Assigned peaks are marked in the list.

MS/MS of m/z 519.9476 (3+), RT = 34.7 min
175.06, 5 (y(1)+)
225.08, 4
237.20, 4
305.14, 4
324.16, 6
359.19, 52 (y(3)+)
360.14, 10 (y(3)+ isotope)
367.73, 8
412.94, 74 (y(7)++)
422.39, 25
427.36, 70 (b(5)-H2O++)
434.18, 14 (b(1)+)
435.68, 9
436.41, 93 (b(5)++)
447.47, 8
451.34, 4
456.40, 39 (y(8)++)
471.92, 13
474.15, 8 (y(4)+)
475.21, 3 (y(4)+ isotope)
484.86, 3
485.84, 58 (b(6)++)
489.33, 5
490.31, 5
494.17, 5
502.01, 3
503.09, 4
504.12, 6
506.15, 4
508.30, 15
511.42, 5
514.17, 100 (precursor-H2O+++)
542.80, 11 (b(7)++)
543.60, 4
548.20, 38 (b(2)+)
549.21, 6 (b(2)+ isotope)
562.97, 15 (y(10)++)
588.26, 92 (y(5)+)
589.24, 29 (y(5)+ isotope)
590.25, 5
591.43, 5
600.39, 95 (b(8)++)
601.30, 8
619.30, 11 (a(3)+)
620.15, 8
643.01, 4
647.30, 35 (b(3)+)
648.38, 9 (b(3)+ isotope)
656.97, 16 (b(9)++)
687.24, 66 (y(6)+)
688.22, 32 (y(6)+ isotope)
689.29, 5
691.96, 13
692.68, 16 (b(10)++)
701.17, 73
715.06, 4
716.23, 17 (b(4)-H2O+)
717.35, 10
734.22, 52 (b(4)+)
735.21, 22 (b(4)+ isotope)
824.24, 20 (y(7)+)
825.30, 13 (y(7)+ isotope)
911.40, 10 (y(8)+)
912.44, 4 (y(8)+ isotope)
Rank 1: [TMTpro]-ENVSHVNDLAR, 99%
Modifications: a TMTpro tag on the N-terminus
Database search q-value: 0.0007
Source protein: Dystrophin (DMD, P11532)
Location: 2990-3000
Organism: Homo sapiens
Neutral mass: 1556.821 Da

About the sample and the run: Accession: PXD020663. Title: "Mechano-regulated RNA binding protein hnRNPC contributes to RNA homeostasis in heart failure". This one is from Homo sapiens. Proteins were cut into peptides with trypsin. Spectra were acquired by CID fragmentation; the instrument was Orbitrap Fusion Lumos. Low-resolution MS/MS; allow 0.5 m/z on fragment masses.